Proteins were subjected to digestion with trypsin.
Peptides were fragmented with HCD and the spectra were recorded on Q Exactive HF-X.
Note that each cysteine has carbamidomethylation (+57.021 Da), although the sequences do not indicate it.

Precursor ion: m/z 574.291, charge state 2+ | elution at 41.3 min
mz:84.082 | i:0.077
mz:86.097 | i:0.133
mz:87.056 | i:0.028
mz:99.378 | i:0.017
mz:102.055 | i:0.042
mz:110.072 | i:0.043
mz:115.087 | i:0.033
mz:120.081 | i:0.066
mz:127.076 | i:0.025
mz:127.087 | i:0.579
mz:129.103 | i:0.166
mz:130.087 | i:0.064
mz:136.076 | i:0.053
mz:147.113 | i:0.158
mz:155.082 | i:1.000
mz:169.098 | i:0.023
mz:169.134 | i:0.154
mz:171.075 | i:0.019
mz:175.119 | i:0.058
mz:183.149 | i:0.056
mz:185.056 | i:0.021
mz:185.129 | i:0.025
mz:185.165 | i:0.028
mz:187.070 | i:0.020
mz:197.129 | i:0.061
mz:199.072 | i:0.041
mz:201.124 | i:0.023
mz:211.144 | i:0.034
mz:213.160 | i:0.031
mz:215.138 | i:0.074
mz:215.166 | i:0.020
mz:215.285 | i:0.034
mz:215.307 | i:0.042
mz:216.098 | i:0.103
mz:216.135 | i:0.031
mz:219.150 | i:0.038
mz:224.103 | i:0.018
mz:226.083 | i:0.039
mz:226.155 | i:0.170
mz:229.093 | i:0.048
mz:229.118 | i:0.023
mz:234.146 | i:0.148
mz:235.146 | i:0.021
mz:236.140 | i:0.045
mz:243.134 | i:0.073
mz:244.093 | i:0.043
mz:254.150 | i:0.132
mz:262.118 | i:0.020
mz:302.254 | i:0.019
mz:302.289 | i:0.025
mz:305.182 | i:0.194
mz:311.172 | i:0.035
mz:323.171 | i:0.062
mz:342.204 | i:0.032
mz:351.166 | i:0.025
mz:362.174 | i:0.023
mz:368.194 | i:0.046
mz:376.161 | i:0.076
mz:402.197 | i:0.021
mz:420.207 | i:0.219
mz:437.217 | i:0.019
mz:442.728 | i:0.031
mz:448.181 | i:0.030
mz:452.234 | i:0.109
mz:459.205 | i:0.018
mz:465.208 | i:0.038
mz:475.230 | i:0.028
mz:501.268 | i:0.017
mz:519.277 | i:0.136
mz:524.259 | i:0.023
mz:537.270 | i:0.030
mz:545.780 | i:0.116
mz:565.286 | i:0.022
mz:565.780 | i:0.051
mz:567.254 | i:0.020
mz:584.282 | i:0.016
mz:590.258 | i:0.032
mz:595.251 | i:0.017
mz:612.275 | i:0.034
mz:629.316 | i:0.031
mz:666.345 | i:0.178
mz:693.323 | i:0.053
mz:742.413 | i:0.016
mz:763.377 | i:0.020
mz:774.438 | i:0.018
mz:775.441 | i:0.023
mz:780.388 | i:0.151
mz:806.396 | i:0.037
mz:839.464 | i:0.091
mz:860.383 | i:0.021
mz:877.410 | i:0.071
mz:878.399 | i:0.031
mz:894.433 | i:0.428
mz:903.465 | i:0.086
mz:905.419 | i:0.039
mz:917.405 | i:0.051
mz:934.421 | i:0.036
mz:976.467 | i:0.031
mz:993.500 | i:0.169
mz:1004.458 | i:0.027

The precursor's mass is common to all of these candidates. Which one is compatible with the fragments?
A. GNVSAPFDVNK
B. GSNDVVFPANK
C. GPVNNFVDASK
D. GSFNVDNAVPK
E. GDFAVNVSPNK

Which one? C, GPVNNFVDASK. Matching the b and y ions to the spectrum gives 2 for A, 3 for B, 13 for C, 3 for D and 2 for E.

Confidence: very high, 99%
Annotated peaks: 84.082 = imm(K-NH3) | 87.056 = imm(N) | 120.081 = imm(F) | 127.087 = a(2) | 129.103 = y(1)-H2O | 130.087 = y(1)-NH3 | 147.113 = y(1) | 155.082 = b(2) | 169.134 = int. PV-CO | 187.070 = int. DA | 197.129 = int. PV | 216.135 = y(2)-H2O | 226.155 = a(3) | 229.093 = int. NN | 234.146 = y(2) | 236.140 = b(3)-H2O | 254.150 = b(3) | 262.118 = int. NF | 305.182 = y(3) | 311.172 = int. PVN | 351.166 = b(4)-NH3 | 362.174 = int. FVD | 368.194 = b(4) | 376.161 = int. NNF | 402.197 = y(4)-H2O | 420.207 = y(4) | 465.208 = b(5)-NH3 | 475.230 = int. VNNF | 501.268 = y(5)-H2O | 519.277 = y(5) | 537.270 = y(10)-NH3++ | 545.780 = y(10)++ | 565.286 = precursor-H2O++ | 565.780 = precursor-NH3++ | 612.275 = b(6)-NH3 | 666.345 = y(6) | 780.388 = y(7) | 877.410 = y(8)-NH3 | 894.433 = y(8) | 976.467 = y(9)-NH3 | 993.500 = y(9)